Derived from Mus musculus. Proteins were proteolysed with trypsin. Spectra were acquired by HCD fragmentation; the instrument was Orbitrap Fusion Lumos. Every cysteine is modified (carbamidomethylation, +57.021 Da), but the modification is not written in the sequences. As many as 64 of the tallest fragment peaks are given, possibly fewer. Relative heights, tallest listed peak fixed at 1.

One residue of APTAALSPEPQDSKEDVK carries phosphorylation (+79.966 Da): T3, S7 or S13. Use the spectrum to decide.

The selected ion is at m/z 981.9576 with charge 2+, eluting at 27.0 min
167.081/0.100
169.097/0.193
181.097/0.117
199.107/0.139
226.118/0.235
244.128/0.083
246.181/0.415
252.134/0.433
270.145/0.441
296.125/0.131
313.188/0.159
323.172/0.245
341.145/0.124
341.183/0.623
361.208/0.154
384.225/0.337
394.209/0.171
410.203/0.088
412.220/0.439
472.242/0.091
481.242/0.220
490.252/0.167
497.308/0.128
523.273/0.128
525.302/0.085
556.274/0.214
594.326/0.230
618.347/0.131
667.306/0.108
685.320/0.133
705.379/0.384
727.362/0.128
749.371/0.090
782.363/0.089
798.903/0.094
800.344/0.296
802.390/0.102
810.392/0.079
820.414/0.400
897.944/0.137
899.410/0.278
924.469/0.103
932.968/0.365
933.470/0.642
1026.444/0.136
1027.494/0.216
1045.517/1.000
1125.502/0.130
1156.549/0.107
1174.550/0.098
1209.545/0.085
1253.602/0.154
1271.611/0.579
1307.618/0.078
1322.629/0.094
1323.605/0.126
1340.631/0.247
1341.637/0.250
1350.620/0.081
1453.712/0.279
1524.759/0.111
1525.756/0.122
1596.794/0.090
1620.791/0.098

Take b(3) at 270.145, b(4) at 341.183 and b(5) at 412.220: this evidence fits S7 and not T3. Checked against y(6) at 705.379, y(10) at 1174.550 and y(11) at 1271.611: S7 fits, no fit for S13. The modified site is S7, giving APTAALS(+79.97)PEPQDSKEDVK.

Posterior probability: 99%
Marked peaks: y(9) at 1045.52; parent-H3PO4++ isotope at 933.47; b(4) at 341.18; y(11) at 1271.61; b(3) at 270.15; b(5) at 412.22; b(3)-H2O at 252.13; y(2) at 246.18; y(6) at 705.38; parent-H3PO4++ at 932.97; a(5) at 384.23; y(13)-H3PO4 at 1453.71; y(12)-H3PO4 isotope at 1341.64; y(12)-H3PO4 at 1340.63; b(4)-H2O at 323.17; internal-PQ at 226.12; b(7)-H3PO4 at 594.33; internal-PQDSK at 556.27; b(2) at 169.10; b(5)-H2O at 394.21; y(4) at 490.25; a(4) at 313.19; y(3) at 361.21; y(11)-H2O at 1253.60; internal-PT at 199.11; internal-PQDSKE at 685.32; y(5) at 618.35; b(11)-H2O at 1125.50; y(13)-H3PO4++ at 727.36; a(6) at 497.31; internal-PQD at 341.15; y(14)-H3PO4 isotope at 1525.76; internal-PT-H2O at 181.10; y(14)-H3PO4 at 1524.76; y(10)-H2O at 1156.55; y(7)-H2O at 802.39; y(10) at 1174.55; y(4)-H2O at 472.24; b(6) at 525.30; internal-TAA at 244.13